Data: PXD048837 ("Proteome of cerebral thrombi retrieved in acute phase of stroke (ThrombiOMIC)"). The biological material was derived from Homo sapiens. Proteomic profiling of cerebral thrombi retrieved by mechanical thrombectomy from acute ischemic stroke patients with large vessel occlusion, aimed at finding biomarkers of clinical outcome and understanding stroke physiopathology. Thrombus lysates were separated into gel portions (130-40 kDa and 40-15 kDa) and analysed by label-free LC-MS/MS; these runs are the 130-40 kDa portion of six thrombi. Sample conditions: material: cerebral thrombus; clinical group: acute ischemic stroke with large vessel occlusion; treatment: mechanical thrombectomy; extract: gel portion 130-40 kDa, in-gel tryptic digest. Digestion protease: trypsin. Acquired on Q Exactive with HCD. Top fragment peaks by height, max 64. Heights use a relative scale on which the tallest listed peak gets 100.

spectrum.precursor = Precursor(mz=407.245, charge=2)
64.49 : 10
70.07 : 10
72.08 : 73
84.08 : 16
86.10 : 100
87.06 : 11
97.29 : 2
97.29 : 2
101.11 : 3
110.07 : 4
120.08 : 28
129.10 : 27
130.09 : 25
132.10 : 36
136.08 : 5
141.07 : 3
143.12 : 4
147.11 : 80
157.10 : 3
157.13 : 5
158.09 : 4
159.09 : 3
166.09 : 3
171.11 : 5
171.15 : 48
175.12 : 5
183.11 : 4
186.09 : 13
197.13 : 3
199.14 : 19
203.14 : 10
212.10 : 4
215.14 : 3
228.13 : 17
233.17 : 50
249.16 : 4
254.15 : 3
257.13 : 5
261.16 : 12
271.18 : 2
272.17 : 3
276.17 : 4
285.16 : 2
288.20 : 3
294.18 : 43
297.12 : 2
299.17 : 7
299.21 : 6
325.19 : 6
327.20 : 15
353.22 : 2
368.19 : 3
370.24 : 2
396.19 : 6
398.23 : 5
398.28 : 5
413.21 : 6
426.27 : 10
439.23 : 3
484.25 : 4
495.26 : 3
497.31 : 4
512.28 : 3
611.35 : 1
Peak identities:
86.10: immonium L/I
72.08: immonium V
171.15: a2
132.10: y1
199.14: b2
228.13: internal-VAG
327.20: b4
87.06: immonium N
203.14: y2
426.27: b5
299.17: y3-H2O
299.21: a4
398.28: a5
257.13: internal-ANA
497.31: b6
285.16: internal-VAN
611.35: b7
Candidate: VVAGVANAL
P(correct): 80%